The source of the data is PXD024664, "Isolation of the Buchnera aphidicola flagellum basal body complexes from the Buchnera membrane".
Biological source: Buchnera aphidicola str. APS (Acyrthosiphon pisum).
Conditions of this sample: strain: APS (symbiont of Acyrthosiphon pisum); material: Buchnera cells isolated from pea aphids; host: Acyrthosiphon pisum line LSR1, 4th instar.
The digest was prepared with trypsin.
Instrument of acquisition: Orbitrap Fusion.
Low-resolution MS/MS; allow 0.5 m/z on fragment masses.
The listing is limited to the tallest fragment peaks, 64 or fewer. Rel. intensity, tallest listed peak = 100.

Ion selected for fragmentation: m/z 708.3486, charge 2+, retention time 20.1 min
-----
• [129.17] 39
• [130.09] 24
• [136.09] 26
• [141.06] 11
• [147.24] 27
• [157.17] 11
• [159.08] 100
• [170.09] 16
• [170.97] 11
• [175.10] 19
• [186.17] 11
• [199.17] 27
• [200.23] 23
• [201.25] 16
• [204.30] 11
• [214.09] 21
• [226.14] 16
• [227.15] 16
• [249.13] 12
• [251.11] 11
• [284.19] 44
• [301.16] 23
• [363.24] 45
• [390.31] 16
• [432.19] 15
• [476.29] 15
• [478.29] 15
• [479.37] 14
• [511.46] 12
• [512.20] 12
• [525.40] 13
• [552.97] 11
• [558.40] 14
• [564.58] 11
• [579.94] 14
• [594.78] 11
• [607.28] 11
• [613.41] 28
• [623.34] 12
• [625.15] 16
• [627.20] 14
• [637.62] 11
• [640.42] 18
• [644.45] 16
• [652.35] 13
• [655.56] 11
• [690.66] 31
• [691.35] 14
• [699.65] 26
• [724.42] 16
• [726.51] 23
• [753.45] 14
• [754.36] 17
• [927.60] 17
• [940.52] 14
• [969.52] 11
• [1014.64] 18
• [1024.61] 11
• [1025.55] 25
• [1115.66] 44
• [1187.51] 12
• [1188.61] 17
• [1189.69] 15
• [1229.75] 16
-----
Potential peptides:
* WNTSSNIHISEK | 99%
PTMs: none | Calculated mass: 1414.6841 Da | Observed mass: 1414.683 Da
Fragment annotation: 129.17 is y1-H2O, 147.24 is y1, 284.19 is b2-NH3, 301.16 is b2, 363.24 is y3, 476.29 is y4, 558.40 is b5-H2O or y10++, 613.41 is y5, 699.65 is parent-H2O++, 726.51 is y6, 927.60 is y8, 940.52 is b8, 1014.64 is y9, 1115.66 is y10, 1229.75 is y11